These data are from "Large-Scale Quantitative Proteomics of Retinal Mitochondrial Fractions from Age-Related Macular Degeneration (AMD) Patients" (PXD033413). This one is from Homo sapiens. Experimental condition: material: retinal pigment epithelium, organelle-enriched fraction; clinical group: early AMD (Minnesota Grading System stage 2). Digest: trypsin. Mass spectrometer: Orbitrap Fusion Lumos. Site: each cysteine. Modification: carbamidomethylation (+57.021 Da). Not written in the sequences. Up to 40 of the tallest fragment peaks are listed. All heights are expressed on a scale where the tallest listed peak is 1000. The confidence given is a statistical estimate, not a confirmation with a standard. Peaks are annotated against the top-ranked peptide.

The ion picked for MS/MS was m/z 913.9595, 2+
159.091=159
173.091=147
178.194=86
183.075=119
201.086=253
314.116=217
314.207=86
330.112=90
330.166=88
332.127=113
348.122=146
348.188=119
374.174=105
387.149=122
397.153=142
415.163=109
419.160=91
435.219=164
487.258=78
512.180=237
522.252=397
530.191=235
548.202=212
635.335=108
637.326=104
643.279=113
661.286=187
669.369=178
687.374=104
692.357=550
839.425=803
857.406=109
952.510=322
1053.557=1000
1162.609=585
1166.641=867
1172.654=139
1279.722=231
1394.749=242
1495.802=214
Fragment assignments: 348.188 y3 +NSK | 435.219 y4 +S | 522.252 y5 +S | 635.335 y6 +L | 692.357 y7 +G | 839.425 y8 +F | 952.510 y9 +L | 1053.557 y10 +T | 1166.641 y11 +I | 1279.722 y12 +I | 1394.749 y13 +D | 1495.802 y14 +T | 201.086 b2 +EA | 332.127 b3 +M | 548.202 b5 +TD | 661.286 b6 +I | 183.075 b2-H2O | 314.116 b3-H2O | 415.163 b4-H2O | 530.191 b5-H2O | 643.279 b6-H2O | 857.406 b8-H2O | 173.091 a2 | 330.112 int MTD-H2O | 330.166 int TDI | 348.122 int MTD | 419.160 int AMTD
Proposed sequence: EAMTDIITLFGLSSNSK
Chance of being right: 99%
Elemental formula: C79H131N19O28S | Theoretical neutral mass: 1825.9132 Da | Bond coverage: 13 of 16 | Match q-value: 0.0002 | Order not fixed by the main ion series: E1-A2, N15-K17